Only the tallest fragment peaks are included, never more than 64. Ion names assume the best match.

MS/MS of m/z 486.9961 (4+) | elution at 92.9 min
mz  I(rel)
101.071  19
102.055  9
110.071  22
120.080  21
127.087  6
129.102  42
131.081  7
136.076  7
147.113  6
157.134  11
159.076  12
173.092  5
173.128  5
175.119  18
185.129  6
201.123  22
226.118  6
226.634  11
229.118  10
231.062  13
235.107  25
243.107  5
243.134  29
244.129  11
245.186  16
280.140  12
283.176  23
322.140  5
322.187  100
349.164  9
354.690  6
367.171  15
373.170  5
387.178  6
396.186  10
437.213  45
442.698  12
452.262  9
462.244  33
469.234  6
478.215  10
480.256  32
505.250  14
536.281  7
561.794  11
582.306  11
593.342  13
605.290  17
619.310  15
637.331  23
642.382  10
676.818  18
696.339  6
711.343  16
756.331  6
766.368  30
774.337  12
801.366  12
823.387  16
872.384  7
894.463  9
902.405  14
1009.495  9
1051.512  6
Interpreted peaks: 175.119 y1 +R; 322.187 y2 +F; 437.213 y3 +D; 536.281 y4 +V; 637.331 y5 +T; 766.368 y6 +E; 894.463 y7 +K; 1009.495 y8 +D; 505.250 y8(2+); 561.794 y9(2+) +L; 619.310 y10(2+) +D; 676.818 y11(2+) +D; 469.234 y16(4+); 280.140 b3 +AAH; 367.171 b4 +S; 480.256 b5 +L; 593.342 b6 +L; 354.690 b7(2+) +D; 823.387 b8 +D; 1051.512 b10 +LD; 349.164 b4-H2O; 462.244 b5-H2O; 696.339 b13-H2O(2+); 452.262 a5; 173.128 SL-CO internal; 201.123 SL internal; 229.118 LD internal; 231.062 DD internal; 244.129 DK internal; 373.170 DKE internal; 102.055 imm(E); 110.071 imm(H); 120.080 imm(F)
Best match: AAHSLLDDLDKETVDFR (almost certain)
Elemental formula: C84H133N23O30
Theoretical neutral mass: 1943.9589 Da
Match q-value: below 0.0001
Observed mass: 1943.955 Da

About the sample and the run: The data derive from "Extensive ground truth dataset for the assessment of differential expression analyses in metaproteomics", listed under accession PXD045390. Proteins were digested with trypsin. Note that the data were acquired on Orbitrap Exploris 480 with HCD fragmentation.